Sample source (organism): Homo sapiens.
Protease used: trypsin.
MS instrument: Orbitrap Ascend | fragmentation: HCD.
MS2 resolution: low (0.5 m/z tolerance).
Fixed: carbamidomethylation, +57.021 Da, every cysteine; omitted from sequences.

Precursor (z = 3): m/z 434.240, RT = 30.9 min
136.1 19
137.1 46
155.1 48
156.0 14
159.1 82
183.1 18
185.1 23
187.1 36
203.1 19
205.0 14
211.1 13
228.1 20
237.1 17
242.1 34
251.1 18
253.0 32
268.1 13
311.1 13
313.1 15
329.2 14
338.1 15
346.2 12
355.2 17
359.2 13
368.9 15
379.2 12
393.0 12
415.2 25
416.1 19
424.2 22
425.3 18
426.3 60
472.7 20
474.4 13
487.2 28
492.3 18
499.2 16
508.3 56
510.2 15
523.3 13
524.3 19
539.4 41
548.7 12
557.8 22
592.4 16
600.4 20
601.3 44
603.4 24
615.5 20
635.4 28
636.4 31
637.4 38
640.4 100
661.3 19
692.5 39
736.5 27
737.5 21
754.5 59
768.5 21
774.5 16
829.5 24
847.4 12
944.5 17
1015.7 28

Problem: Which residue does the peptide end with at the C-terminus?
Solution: Lysine (K).

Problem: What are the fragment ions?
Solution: 155.1 = y1 | 242.1 = y2 | 355.2 = y3 | 492.3 = y4 | 692.5 = y6 | 829.5 = y7 | 415.2 = y7^2 | 944.5 = y8 | 472.7 = y8^2 | 1015.7 = y9 | 508.3 = y9^2 | 557.8 = y10^2 | 601.3 = y11^2 | 187.1 = b2 | 137.1 = y1-H2O | 268.1 = b3-H2O | 159.1 = a2

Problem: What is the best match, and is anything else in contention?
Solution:
* VSVADHSLHLSK(+8) (99%)

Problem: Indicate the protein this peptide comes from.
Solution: Peroxiredoxin-4 (PRDX4, Q13162), residues 67 to 78.